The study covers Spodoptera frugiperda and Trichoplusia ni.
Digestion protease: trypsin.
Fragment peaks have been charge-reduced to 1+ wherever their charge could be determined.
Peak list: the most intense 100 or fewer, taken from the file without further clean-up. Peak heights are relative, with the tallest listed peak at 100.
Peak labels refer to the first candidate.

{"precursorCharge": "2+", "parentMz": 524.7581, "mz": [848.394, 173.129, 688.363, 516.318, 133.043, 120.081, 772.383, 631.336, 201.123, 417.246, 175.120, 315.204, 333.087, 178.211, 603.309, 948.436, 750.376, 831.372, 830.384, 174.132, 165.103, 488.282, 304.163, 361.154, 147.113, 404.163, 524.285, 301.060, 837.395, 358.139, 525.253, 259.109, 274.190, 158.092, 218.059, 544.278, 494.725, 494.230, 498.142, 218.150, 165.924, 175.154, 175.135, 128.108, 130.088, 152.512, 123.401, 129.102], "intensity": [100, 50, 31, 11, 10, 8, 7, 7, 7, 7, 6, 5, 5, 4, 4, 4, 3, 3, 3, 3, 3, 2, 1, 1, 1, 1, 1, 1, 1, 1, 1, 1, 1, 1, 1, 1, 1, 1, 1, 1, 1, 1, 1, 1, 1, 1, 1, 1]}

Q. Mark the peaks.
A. 133.043 C(cam) immonium | 158.092 y1-NH3+ | 173.129 a2+ | 174.132 a2+ isotope | 175.120 y1+ | 175.135 a2+ 2nd isotope | 201.123 b2+ | 218.059 int(C(+57.02)G) | 304.163 y2+ | 333.087 int(C(+57.02)GD) | 361.154 b3+ | 417.246 y3+ | 516.318 y4+ | 631.336 y5+ | 688.363 y6+ | 830.384 y7-H2O+ | 831.372 y7-NH3+ | 848.394 y7+

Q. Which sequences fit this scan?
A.
1) SIC(+57.02)GDVLER (99%)

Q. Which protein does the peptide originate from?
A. Spermine synthase (LOC113502268, A0A7E5WHD9, Trichoplusia ni), residues 238 to 246.

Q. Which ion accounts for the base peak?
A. mz=848.394; ion=y7+; description=the last 7 residues (CGDVLER), charge 1+